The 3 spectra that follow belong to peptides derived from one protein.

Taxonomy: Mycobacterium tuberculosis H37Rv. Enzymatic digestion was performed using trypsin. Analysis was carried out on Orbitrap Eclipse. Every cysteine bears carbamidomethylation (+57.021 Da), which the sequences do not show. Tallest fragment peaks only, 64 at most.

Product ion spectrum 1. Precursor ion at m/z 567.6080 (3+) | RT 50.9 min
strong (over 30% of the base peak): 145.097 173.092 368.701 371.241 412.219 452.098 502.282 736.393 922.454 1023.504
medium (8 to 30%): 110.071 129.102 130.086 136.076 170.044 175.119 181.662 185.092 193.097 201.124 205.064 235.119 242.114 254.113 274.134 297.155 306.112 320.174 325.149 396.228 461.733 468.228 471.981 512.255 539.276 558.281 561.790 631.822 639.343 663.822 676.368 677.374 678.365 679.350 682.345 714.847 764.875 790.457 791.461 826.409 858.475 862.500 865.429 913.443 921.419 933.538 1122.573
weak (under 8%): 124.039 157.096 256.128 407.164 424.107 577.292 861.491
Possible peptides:
- TATTGM(+15.99)VTGEPHMPVR 99%
Assigned peaks: 736.39 = y6, 1023.50 = y9, 145.10 = a2, 368.70 = y6^2, 371.24 = y3, 922.45 = y8, 173.09 = b2, 502.28 = y4, 1122.57 = y10, 512.26 = y9^2, 631.82 = y12-CH4SO^2, 663.82 = y12^2, 205.06 = int. GM(+15.99), 639.34 = y5, 561.79 = y10^2, 175.12 = y1, 306.11 = int. TGM(+15.99), 320.17 = y5^2, 235.12 = int. PH, 110.07 = Imm-H, 201.12 = int. VT, 461.73 = y8^2, 865.43 = y7, 764.88 = y14^2, 256.13 = b3-H2O

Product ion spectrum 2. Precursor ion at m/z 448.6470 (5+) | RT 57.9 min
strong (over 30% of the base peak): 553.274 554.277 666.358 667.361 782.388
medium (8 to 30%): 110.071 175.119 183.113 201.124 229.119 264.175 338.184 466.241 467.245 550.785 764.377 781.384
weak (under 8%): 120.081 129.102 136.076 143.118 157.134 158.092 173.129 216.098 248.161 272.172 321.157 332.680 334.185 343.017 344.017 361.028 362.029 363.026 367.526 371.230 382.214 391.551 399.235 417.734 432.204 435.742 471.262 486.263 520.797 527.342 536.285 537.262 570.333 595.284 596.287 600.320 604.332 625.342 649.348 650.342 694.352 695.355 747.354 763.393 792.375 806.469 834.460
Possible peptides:
- RIEHQVAHEVVAEVDVRPR 99%
Assigned peaks: 264.18 = y4^2, 175.12 = y1, 110.07 = Imm-H, 550.79 = b9^2, 471.26 = y8^2, 520.80 = y9^2, 486.26 = b8^2, 834.46 = b7, 332.68 = b5^2, 399.24 = b3, 600.32 = b10^2, 272.17 = y2, 382.21 = b6^2, 158.09 = y1-NH3, 367.53 = b9^3, 570.33 = y10^2, 417.73 = b7^2, 435.74 = y7^2, 527.34 = y4, 806.47 = a7, 625.34 = y5-NH3
Probable second peptide in the scan: LDLSQYR, charge 2, m/z 447.74; its peaks: 229.12 = b2, 338.18 = y2, 466.24 = y3, 553.27 = y4, 666.36 = y5, 781.38 = y6

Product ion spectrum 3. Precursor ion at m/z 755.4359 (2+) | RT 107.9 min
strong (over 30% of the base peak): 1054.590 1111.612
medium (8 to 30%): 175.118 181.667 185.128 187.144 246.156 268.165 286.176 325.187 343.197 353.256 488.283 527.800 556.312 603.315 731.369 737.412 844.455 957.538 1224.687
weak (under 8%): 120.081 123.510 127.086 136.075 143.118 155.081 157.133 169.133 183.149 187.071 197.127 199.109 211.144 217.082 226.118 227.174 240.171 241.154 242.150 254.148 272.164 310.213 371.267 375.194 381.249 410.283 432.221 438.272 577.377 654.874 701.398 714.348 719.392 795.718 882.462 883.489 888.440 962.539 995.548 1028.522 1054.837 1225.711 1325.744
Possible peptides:
- LATLGPLLQDLEAR 99%
Assigned peaks: 1111.61 = y10, 1054.59 = y9, 268.17 = b3-H2O, 844.46 = y7, 731.37 = y6, 286.18 = b3, 527.80 = y9^2, 556.31 = y10^2, 1224.69 = y11, 246.16 = y2, 185.13 = b2, 343.20 = int. ATLG, 488.28 = y4, 603.32 = y5, 957.54 = y8, 175.12 = y1, 1325.74 = y12, 381.25 = b4-H2O, 157.13 = a2, 242.15 = int. LQ, 438.27 = b5-H2O, 183.15 = int. PL-CO, 155.08 = int. GP, 211.14 = int. PL, 714.35 = y6-NH3, 375.19 = y3, 127.09 = int. GP-CO, 227.17 = int. LL

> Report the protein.
Putative ligase Rv1013 (pks16, O05598).

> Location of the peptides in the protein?
TATTGMVTGEPHMPVR (14-29), LATLGPLLQDLEAR (359-372), RIEHQVAHEVVAEVDVRPR (498-516).

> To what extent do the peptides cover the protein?
They account for 49 of the protein's 544 residues (9%).